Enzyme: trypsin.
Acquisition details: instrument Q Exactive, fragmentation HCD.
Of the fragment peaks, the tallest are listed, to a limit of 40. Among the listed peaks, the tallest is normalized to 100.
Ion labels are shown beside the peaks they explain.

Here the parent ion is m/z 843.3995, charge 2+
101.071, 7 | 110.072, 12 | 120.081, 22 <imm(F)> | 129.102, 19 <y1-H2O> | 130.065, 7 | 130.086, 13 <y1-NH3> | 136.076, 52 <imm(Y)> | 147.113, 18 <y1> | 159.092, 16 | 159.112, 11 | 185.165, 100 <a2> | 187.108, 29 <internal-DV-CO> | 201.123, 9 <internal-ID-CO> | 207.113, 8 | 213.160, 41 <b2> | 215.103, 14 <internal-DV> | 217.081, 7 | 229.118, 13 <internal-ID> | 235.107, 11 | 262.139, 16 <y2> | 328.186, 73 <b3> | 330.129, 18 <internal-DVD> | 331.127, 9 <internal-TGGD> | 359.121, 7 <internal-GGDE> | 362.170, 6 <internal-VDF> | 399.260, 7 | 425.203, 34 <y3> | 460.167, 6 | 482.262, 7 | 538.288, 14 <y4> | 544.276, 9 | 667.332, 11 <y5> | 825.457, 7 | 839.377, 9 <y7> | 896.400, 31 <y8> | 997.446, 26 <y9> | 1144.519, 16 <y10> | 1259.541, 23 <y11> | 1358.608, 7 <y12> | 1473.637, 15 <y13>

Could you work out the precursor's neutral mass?
1684.784 Da. Working: subtract the proton mass 1.00728 from the m/z, then multiply by 2.

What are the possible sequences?
#1 VIDVDFTGGDEIYDK [99%]

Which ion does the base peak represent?
The peak at m/z 185.165 comes from a2, that is, the first 2 residues (VI), charge 1+, minus CO.